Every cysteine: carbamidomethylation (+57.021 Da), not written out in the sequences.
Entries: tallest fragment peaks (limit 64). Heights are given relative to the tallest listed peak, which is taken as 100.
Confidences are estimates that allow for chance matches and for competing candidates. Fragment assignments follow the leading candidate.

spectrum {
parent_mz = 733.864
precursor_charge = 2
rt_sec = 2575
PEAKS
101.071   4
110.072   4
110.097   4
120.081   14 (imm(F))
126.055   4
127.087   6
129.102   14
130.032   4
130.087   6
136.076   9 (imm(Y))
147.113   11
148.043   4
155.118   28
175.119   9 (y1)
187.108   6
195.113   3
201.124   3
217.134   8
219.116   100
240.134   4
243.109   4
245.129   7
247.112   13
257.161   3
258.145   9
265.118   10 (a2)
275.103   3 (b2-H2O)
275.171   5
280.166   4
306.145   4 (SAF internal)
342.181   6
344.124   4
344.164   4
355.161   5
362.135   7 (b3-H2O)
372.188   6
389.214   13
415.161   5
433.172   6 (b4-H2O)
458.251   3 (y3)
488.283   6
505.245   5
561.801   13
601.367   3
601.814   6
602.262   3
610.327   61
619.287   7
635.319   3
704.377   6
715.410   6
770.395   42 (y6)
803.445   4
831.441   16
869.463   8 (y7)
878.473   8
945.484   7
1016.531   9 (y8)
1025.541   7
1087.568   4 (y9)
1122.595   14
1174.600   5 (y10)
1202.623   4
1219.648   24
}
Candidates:
1. EYSAFVPTNPWR (99%)
Molecular formula: C69H95N17O19
Explained intensity: 21%
Protein match: Invertase 2 (SUC2, P00724)
Protein's organism: Saccharomyces cerevisiae
Observed mass: 1465.713 Da
Termini: one end was not made by the enzyme
Residues the ladder does not order: E1-Y2, P7-N9, P10-W11

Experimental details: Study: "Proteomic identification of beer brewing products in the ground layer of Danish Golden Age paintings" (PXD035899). Experimental condition: material: painting ground layer (canvas). Enzyme used for proteolysis: trypsin. Which instrument and fragmentation? Q Exactive HF and HCD.